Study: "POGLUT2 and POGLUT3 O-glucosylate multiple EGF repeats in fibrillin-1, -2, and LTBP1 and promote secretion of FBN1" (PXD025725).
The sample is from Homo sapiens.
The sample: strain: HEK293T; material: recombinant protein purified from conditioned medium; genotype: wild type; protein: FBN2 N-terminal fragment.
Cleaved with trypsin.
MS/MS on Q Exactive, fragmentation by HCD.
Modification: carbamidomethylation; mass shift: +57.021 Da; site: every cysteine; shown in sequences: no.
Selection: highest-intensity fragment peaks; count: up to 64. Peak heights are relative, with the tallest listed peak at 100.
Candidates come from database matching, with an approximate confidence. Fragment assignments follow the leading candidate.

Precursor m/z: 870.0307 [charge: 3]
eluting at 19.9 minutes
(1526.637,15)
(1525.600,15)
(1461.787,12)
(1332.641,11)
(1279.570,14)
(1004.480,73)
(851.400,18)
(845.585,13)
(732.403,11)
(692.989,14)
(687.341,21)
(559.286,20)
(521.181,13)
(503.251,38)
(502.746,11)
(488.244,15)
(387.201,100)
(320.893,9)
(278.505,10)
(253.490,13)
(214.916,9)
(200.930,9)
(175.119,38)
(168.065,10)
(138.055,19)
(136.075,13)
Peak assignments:
- y(1), 175.119
- y(3), 387.201
- y(4), 488.244
- y(5), 559.286
- y(6), 687.341
- y(9), 1004.480
- y(9)++, 502.746
- y(13), 1525.600
- b(4), 521.181
- immonium Y, 136.075
Call: CVNM[+15.9949]IGTYQCSCNPGYQATPDR
Confidence: 90%
Alternatives: none
Elemental formula: C105H162N32O38S4
Calculated mass: 2607.0611 Da
Precursor error: +3.5 ppm
Cleavages seen: 8 of 21
Protein: Fibrillin-2 (FBN2, P35556)
Protein positions: 1216-1237